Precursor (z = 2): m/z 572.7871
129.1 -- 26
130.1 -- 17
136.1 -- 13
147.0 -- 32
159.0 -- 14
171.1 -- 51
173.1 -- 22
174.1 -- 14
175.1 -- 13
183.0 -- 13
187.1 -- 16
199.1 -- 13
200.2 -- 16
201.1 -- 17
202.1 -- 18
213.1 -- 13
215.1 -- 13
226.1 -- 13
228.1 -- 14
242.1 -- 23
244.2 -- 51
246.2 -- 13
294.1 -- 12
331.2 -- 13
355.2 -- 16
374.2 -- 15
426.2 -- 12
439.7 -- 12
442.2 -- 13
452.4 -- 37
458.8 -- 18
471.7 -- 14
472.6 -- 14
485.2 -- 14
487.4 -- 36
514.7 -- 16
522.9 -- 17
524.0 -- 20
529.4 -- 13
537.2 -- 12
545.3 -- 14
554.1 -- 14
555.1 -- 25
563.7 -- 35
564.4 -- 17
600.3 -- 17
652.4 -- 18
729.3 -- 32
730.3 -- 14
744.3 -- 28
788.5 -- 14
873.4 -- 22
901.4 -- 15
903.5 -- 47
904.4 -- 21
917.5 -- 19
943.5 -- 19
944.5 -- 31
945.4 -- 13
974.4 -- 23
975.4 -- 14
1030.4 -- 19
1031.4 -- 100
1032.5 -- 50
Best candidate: IGAC(pam)ELNEPK
Confidence in the match: very likely
Modifications: propionamide on C4; Elemental formula: C48H81N13O17S; Theoretical neutral mass: 1143.5594 Da; Error: +0.2 ppm; Explained intensity: 49%; Bonds covered: 8 of 9; Taxon: Homo sapiens; Residues whose order the peaks leave open: N7-E8
Interpreted peaks: 147.0 = y_1, 244.2 = y_2, 487.4 = y_4, 600.3 = y_5, 729.3 = y_6, 903.5 = y_7, 452.4 = y_7^2, 974.4 = y_8, 1031.4 = y_9, 171.1 = b_2, 242.1 = b_3, 545.3 = b_5, 901.4 = b_8, 129.1 = y_1-H2O, 226.1 = y_2-H2O, 355.2 = y_3-H2O, 563.7 = prec-H2O^2, 730.3 = y_6 13C, 904.4 = y_7 13C, 975.4 = y_8 13C, 1032.5 = y_9 13C

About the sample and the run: The sample was obtained from Homo sapiens. Recorded for this sample: strain: HEK293T; material: cells; treatment: biotin; extract: streptavidin pull-down of biotinylated proteins. Digest: trypsin. The mass spectrometer used was Orbitrap Fusion, with HCD as the fragmentation method. Low-resolution MS/MS; allow 0.5 m/z on fragment masses.